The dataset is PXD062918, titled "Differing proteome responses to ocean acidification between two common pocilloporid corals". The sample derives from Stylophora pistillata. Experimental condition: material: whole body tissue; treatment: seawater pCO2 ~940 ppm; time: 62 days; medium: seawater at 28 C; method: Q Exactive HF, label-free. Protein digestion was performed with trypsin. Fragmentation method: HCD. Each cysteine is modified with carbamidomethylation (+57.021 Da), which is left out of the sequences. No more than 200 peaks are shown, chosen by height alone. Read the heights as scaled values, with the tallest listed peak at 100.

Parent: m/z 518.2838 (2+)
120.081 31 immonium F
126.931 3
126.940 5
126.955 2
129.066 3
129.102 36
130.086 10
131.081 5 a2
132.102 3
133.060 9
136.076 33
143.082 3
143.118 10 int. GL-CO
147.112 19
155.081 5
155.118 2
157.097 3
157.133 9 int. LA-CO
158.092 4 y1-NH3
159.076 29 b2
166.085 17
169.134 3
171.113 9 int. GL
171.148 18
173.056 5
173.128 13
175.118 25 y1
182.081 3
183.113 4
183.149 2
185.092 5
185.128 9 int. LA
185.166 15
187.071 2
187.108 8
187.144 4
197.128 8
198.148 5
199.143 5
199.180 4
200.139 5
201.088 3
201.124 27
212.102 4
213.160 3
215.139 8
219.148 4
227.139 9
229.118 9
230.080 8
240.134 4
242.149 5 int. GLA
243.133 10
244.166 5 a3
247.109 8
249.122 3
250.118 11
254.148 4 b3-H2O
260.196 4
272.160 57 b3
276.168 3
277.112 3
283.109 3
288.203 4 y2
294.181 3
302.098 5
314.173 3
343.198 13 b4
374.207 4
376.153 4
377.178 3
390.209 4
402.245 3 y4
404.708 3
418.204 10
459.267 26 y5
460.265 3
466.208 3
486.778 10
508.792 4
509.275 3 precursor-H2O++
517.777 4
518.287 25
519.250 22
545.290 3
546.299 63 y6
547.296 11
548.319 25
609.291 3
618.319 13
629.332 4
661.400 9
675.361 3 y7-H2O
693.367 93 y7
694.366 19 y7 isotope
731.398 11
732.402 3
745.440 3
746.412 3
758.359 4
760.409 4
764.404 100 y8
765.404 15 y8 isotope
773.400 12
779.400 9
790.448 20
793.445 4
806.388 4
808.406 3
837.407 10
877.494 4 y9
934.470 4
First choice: TGLAFSGGGIR - toss-up, 50% or TGIAFSGGGIR - toss-up, 50%
Mass alone cannot separate the I and L versions.
Precursor neutral mass: 1034.553 Da